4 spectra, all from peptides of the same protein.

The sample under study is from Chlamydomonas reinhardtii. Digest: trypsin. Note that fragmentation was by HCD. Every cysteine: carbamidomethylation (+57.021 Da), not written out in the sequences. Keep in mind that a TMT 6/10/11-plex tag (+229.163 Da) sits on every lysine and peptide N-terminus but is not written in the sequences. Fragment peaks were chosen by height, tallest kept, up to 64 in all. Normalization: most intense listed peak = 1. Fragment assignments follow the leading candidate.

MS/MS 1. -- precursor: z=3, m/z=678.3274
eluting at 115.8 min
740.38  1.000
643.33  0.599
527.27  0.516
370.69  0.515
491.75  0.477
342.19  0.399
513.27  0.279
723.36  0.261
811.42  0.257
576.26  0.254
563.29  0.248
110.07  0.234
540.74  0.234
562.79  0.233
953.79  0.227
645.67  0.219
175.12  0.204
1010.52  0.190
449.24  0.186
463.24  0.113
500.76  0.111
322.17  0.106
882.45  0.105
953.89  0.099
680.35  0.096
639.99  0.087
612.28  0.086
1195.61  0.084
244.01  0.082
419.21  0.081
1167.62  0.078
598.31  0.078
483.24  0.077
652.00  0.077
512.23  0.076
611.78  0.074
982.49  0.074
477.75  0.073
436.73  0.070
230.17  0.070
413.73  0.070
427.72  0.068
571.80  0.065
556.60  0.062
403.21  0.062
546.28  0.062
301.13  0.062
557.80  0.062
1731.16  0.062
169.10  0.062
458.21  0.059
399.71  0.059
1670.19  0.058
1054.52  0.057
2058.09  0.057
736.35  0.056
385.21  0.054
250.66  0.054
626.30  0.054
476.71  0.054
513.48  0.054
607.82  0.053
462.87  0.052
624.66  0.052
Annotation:
y1 +R: 175.12
y4 +AHY: 546.28
y5 +P: 643.33
y5^2: 322.17
y6 +P: 740.38
y6^2: 370.69
y7 +A: 811.42
y8 +A: 882.45
y10 +GA: 1010.52
b2^2 +RN: 250.66
b7^2: 476.71
b8^2 +A: 512.23
b9^2 +G: 540.74
b10^2 +A: 576.26
b11^2 +A: 611.78
y3-17: 458.21
y5-17: 626.30
y6-17: 723.36
b4-98^2: 342.19
b7-98^2: 427.72
b8-98^2: 463.24
b9-98: 982.49
b9-98^2: 491.75
b10-98^2: 527.27
b11-98^2: 562.79
prec-98^3: 645.67
internal AP: 169.10
internal HY: 301.13
internal PPAH: 403.21
imm. H: 110.07
tag ion: 230.17
b11-98^2+i: 563.29
b11^2+i: 612.28
Candidate: RNNS[+79.9663]GGGAGAAAPPAHYR
ID confidence: very strong

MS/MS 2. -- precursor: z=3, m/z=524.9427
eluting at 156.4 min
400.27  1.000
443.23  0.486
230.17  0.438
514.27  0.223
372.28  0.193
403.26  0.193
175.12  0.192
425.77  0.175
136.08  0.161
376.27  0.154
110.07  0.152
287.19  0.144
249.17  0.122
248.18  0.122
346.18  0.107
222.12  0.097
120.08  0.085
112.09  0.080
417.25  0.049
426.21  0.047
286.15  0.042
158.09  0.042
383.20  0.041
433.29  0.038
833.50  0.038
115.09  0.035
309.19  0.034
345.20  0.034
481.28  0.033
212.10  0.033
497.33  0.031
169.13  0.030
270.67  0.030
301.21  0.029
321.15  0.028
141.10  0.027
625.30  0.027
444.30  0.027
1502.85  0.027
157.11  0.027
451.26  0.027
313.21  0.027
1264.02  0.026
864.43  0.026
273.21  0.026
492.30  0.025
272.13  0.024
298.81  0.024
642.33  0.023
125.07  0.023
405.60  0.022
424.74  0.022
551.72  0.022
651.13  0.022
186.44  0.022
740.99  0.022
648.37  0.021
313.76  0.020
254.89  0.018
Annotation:
y1 +R: 175.12
y4 +GGG: 346.18
y5 +P: 443.23
y5^2: 222.12
y6 +A: 514.27
y7 +Q: 642.33
b1 +G: 287.19
b2 +L: 400.27
b3 +P: 497.33
y1-18: 157.11
y1-17: 158.09
y3-17: 272.13
y5-17: 426.21
y7-17: 625.30
b7-98: 833.50
a2: 372.28
internal PGG: 212.10
imm. R-17: 112.09
tag ion: 230.17
Candidate: GLPPLS[+79.9663]GQAPGGGR
ID confidence: very strong

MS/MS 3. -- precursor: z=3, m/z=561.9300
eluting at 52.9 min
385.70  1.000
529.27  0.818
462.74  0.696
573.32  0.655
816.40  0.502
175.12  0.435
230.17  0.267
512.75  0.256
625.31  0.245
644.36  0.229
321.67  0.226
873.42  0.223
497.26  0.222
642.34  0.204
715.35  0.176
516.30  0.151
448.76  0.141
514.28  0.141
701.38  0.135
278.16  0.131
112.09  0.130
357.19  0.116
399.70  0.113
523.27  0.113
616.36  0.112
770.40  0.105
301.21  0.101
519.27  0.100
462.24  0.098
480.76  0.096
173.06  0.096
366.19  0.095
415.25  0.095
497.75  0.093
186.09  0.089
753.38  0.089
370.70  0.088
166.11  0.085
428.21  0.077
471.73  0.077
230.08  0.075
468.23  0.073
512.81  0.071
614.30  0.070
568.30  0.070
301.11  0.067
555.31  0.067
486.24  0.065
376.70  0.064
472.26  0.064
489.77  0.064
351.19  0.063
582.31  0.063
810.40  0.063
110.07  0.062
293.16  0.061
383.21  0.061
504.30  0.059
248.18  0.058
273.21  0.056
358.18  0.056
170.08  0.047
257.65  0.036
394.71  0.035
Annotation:
y1 +R: 175.12
y2^2 +R: 166.11
b1 +A: 301.21
b3 +GG: 415.25
b4 +T: 516.30
b5 +G: 573.32
b6 +A: 644.36
b7 +G: 701.38
b8 +D: 816.40
b9 +G: 873.42
y5-98: 514.28
y5-98^2: 257.65
y6-98^2: 293.16
y7-98: 642.34
y7-98^2: 321.67
y8-98^2: 357.19
y9-98: 770.40
y9-98^2: 385.70
y11-98^2: 471.73
b5-18: 555.31
a1: 273.21
a6: 616.36
prec-98^3: 529.27
internal GD: 173.06
internal GAG: 186.09
internal GDG: 230.08
internal GAGD: 301.11
imm. R-17: 112.09
tag ion: 230.17
Candidate: AGGTGAGDGAGAGGS[+79.9663]RR
ID confidence: very strong

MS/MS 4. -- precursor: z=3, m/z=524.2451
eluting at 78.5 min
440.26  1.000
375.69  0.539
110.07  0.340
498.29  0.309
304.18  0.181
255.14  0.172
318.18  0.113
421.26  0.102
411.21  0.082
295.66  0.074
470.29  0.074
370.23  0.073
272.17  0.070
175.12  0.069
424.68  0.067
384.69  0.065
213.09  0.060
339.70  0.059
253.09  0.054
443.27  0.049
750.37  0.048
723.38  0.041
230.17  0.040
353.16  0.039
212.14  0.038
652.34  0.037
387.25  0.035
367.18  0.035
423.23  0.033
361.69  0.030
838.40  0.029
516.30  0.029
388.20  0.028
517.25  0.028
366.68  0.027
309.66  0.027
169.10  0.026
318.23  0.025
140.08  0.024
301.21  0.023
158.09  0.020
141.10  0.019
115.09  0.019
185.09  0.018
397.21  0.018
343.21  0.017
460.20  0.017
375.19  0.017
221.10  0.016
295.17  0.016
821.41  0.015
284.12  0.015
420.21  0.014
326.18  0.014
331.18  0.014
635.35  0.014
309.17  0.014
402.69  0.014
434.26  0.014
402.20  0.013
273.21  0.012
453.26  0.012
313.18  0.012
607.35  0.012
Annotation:
y1 +R: 175.12
y2 +P: 272.17
y3 +A: 343.21
y4 +P: 440.26
y6 +PD: 652.34
y7 +A: 723.38
y8 +D: 838.40
b1 +A: 301.21
b5^2: 424.68
b6^2 +A: 460.20
y1-17: 158.09
y2-17: 255.14
y3-17: 326.18
y4-17: 423.23
b2-98: 370.23
b3-98: 498.29
b4-98: 635.35
b4-98^2: 318.18
b5-98: 750.37
b5-98^2: 375.69
b6-98: 821.41
b6-98^2: 411.21
b8-98^2: 517.25
a1: 273.21
internal AP-28: 141.10
internal AP: 169.10
internal PD-28: 185.09
internal PD: 213.09
internal HD: 253.09
internal DAP: 284.12
imm. H: 110.07
tag ion: 230.17
Candidate: AS[+79.9663]QHDAPDPAPR
ID confidence: very strong

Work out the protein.
Uncharacterized protein (CHLRE_01g009850v5, A0A2K3E5B7).

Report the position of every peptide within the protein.
ASQHDAPDPAPR (83-94), GLPPLSGQAPGGGR (648-661), AGGTGAGDGAGAGGSRR (730-746), RNNSGGGAGAAAPPAHYR (1113-1130).

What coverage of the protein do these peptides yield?
Coverage by residue: 61 of 1216 (5%).